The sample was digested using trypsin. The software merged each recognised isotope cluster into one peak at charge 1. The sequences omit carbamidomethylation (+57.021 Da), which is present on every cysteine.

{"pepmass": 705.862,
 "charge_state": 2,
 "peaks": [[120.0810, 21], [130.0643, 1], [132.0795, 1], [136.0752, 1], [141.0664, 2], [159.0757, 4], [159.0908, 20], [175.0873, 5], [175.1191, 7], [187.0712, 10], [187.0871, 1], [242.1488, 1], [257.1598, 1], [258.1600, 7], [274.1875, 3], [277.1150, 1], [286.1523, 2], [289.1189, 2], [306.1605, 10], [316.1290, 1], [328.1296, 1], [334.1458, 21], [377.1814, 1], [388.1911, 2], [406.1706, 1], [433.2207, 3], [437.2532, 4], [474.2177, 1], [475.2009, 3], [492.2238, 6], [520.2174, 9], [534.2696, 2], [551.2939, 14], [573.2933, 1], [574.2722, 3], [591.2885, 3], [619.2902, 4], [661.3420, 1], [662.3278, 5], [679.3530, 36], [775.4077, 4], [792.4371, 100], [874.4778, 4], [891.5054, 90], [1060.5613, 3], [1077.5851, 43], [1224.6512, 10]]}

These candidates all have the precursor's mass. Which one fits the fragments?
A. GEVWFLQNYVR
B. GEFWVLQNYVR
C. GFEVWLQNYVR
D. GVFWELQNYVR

Answer: B (GEFWVLQNYVR). Matching the b and y ions to the spectrum gives 9 for A, 12 for B, 9 for C and 7 for D.

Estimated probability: 99%
Assigned peaks:
y1+: 175.12
y2+: 274.19
y3+: 437.25
y4+: 551.29
y5+: 679.35
y6+: 792.44
y7+: 891.51
y8+: 1077.59
y9+: 1224.65
b2+: 187.07
b4+: 520.22
b5+: 619.29
y2-NH3+: 257.16
y4-NH3+: 534.27
y5-NH3+: 662.33
y6-NH3+: 775.41
y7-NH3+: 874.48
y8-NH3+: 1060.56
b3-H2O+: 316.13
a2+: 159.08
a4+: 492.22
internal LQ: 242.15
internal NYV: 377.18
internal QNY: 406.17
internal FWV: 433.22
imm. F: 120.08
imm. Y: 136.08
imm. W: 159.09